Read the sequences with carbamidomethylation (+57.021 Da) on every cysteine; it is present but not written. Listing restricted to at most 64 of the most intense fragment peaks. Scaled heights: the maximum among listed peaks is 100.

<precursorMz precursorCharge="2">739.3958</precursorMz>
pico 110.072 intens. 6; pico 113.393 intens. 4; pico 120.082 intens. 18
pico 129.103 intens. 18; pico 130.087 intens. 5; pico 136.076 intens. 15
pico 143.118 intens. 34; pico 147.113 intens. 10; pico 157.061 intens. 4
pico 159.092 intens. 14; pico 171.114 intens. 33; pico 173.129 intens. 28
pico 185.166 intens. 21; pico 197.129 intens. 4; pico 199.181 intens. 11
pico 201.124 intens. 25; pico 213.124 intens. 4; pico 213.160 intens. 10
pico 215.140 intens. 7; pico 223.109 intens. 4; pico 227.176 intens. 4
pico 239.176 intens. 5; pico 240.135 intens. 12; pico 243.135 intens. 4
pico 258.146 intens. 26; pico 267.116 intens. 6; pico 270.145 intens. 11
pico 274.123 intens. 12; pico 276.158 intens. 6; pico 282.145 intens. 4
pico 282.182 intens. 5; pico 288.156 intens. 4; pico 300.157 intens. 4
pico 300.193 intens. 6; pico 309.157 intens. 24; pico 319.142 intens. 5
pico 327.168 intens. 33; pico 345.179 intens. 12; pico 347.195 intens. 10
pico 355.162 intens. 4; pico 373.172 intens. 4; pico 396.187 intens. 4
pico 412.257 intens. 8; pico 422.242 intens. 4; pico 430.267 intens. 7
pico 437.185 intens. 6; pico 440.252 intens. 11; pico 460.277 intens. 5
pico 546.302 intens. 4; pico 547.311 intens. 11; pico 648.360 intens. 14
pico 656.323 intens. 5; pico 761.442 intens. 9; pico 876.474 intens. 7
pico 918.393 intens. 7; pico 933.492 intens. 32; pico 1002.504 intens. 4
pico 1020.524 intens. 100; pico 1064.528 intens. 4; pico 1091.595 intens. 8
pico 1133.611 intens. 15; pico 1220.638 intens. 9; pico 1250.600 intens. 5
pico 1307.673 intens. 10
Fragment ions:
147.113,y1+ +K
276.158,y2+ +E
347.195,y3+ +A
460.277,y4+ +L
547.311,y5+ +S
648.360,y6+ +T
761.442,y7+ +I
876.474,y8+ +D
933.492,y9+ +G
1020.524,y10+ +S
1133.611,y11+ +I
1220.638,y12+ +S
1307.673,y13+ +S
171.114,b2+ +GL
258.146,b3+ +S
345.179,b4+ +S
129.103,y1-H2O+
130.087,y1-NH3+
1002.504,y10-H2O+
240.135,b3-H2O+
327.168,b4-H2O+
440.252,b5-H2O+
143.118,a2+
173.129,internal LS-CO
197.129,internal IT-H2O
201.124,internal LS
215.140,internal IT
270.145,internal LSS-H2O
288.156,internal LSS
373.172,internal ISGD
Possible peptides: {"GLSSISGDITSLAEK": 0.99}
Mods: none
Molecular formula: C62H108N16O25
Bonds covered: 13 of 14
Protein match: Acetyltransferase component of pyruvate dehydrogenase complex (NEMVEDRAFT_v1g227398, A7SQK2)
Location: 301-315
Organism: Nematostella vectensis
Order taken from the database: G1-L2

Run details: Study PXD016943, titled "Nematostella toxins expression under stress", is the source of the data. This one is from Nematostella vectensis. Recorded for this sample: material: whole polyps (3 females pooled); strain: North Carolina population; treatment: control (20 °C, normal conditions). Digest: trypsin. Instrument used: Q Exactive. Fragmentation used: HCD.